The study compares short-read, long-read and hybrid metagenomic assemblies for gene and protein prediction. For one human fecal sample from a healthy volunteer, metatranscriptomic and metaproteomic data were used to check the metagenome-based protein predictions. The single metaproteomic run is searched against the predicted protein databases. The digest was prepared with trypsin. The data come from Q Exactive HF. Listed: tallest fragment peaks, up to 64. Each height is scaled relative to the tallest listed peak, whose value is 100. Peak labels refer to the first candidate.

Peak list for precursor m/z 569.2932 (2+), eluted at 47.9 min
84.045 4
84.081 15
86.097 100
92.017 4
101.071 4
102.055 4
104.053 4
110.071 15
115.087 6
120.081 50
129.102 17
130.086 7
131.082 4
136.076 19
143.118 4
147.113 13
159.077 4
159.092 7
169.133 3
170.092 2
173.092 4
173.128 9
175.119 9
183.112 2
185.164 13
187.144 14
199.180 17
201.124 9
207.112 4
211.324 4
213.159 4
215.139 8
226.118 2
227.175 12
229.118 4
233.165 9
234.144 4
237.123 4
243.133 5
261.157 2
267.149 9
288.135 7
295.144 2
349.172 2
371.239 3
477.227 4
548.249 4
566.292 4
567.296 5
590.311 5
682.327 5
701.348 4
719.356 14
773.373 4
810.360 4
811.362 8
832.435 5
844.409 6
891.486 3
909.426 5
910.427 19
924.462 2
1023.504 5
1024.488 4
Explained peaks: {"Imm-E-H2O": 84.045, "Imm-K-NH3": 84.081, "Imm-L/I": 86.097, "Imm-Q": 101.071, "Imm-E": 102.055, "Imm-F": 120.081, "y1-H2O": 129.102, "y1-NH3": 130.086, "a2": 131.082, "y1": 147.113, "b2": 159.077, "internal IE-CO": 215.139, "internal FI-CO": 233.165, "y2": 234.144, "internal IE": 243.133, "internal FI": 261.157, "b3-H2O": 288.135, "y3": 349.172, "y4": 477.227, "y5": 590.311, "y6-H2O": 701.348, "y6": 719.356, "y7": 832.435}
Best candidate: ASFIELQDSK, probability 99%
Calculated monoisotopic mass: 1136.5714 Da